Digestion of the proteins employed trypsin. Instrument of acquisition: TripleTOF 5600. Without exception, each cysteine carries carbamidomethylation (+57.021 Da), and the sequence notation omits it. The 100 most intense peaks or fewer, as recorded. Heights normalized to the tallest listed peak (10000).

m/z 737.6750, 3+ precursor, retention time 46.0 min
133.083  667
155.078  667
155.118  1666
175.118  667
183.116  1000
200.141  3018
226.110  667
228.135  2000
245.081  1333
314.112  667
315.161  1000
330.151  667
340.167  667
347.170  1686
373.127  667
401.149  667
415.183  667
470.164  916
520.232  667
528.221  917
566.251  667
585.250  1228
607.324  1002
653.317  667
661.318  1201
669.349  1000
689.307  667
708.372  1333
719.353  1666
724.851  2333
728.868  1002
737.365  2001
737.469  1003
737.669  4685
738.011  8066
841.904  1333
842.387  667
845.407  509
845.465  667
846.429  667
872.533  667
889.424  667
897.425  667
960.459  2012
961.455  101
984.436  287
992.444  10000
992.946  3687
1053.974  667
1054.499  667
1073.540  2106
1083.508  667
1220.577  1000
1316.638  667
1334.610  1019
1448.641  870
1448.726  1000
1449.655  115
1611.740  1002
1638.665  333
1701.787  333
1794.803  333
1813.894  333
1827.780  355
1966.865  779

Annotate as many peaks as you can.
- 175.118: y_1
- 347.170: y_3
- 607.324: y_5
- 708.372: y_6
- 960.459: y_8
- 1073.540: y_9
- 724.851: y_12(2+)
- 1611.740: y_13
- 841.904: y_14(2+)
- 992.444: y_17(2+)
- 228.135: b_2
- 1316.638: y_11-18
- 1794.803: y_15-17
- 897.425: y_15-18(2+)
- 1966.865: y_17-17
- 200.141: a_2
- 415.183: internal LGDE
- 961.455: y_8 13C
- 992.946: y_17(2+) 13C

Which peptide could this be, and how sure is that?
NLGDEAYNNFLDHTFLGDR
Posterior probability: 0.99